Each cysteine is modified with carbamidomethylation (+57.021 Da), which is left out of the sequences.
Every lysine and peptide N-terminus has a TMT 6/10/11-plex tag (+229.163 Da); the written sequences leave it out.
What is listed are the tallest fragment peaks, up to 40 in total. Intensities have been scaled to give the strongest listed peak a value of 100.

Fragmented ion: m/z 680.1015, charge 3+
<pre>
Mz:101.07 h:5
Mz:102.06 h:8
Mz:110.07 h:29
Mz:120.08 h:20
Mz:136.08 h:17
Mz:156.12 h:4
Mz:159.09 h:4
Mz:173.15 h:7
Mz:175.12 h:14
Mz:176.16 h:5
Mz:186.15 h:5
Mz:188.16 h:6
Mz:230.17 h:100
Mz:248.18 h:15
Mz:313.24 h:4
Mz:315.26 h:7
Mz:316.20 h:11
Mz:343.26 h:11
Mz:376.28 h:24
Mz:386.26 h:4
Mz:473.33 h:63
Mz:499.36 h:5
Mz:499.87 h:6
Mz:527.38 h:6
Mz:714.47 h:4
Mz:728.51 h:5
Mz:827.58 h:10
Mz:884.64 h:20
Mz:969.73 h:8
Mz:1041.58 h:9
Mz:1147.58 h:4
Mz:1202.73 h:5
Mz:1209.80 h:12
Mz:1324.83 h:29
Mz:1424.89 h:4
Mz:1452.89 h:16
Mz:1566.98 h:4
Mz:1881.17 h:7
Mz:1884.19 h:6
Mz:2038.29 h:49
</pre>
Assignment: LAIKLPDDQIPK
Confidence in the match: confident, 99%
Competing matches: none close
Modified residues: only the fixed ones
Theoretical neutral mass: 2037.2806 Da
Share of listed intensity explained: 64%
Neutral mass: 2037.283 Da
Marked peaks:
<pre>
Mz:101.07 h:5 id:immonium Q
Mz:102.06 h:8 id:?
Mz:110.07 h:29 id:?
Mz:120.08 h:20 id:?
Mz:136.08 h:17 id:?
Mz:156.12 h:4 id:?
Mz:159.09 h:4 id:?
Mz:173.15 h:7 id:?
Mz:175.12 h:14 id:?
Mz:176.16 h:5 id:?
Mz:186.15 h:5 id:?
Mz:188.16 h:6 id:?
Mz:230.17 h:100 id:intact tag
Mz:248.18 h:15 id:?
Mz:313.24 h:4 id:?
Mz:315.26 h:7 id:a1
Mz:316.20 h:11 id:?
Mz:343.26 h:11 id:b1
Mz:376.28 h:24 id:y1
Mz:386.26 h:4 id:?
Mz:473.33 h:63 id:y2
Mz:499.36 h:5 id:b5^2
Mz:499.87 h:6 id:b5^2 iso1
Mz:527.38 h:6 id:b3
Mz:714.47 h:4 id:y4
Mz:728.51 h:5 id:?
Mz:827.58 h:10 id:?
Mz:884.64 h:20 id:b4
Mz:969.73 h:8 id:?
Mz:1041.58 h:9 id:y7
Mz:1147.58 h:4 id:?
Mz:1202.73 h:5 id:?
Mz:1209.80 h:12 id:b7
Mz:1324.83 h:29 id:b8
Mz:1424.89 h:4 id:a9
Mz:1452.89 h:16 id:b9
Mz:1566.98 h:4 id:?
Mz:1881.17 h:7 id:?
Mz:1884.19 h:6 id:?
Mz:2038.29 h:49 id:precursor
</pre>

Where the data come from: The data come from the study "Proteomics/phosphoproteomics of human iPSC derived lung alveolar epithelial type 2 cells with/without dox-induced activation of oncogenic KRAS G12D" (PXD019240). Sampled organism(s): Homo sapiens. Sample conditions: strain: iPSC line with NKX2-1 GFP and SFTPC tdTomato reporters; material: iPSC-derived alveolar epithelial type 2 cells; genotype: doxycycline-inducible KRAS G12D in AAVS1; extract: whole proteome; tmt mix: doxycycline vs vehicle. Enzymatic digestion was performed using trypsin. Instrument for these spectra: Q Exactive HF-X. These are deconvoluted peaks, so an ion of higher charge, the precursor included, can appear at its 1+ m/z.